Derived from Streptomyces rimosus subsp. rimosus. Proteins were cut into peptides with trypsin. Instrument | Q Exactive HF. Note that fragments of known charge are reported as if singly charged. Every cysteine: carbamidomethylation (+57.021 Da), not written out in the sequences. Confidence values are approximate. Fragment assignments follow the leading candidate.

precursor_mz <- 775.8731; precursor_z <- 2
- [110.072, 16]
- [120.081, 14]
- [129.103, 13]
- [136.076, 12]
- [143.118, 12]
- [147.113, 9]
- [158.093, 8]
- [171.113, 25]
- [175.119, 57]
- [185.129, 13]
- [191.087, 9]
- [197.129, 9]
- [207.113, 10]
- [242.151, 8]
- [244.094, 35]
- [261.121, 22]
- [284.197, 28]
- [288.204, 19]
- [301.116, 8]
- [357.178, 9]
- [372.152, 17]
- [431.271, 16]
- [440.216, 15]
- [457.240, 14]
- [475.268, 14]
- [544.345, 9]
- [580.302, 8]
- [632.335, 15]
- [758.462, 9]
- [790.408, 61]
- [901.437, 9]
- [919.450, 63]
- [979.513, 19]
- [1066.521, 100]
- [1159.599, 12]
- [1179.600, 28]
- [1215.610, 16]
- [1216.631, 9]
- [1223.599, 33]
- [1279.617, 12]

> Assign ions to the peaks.
y1 = 175.119 | y2 = 288.204 | y6 = 632.335 | y8 = 790.408 | y9 = 919.450 | y10 = 1066.521 | y11 = 1179.600 | b3 = 244.094 | b4 = 372.152 | y1-NH3 = 158.093 | y9-H2O = 901.437 | QL internal = 242.151 | GDQ internal = 301.116 | DQL internal = 357.178 | immonium F = 120.081

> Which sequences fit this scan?
AGDQLFEGTGSAELR (secure, 99%)

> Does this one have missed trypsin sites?
No missed cleavages.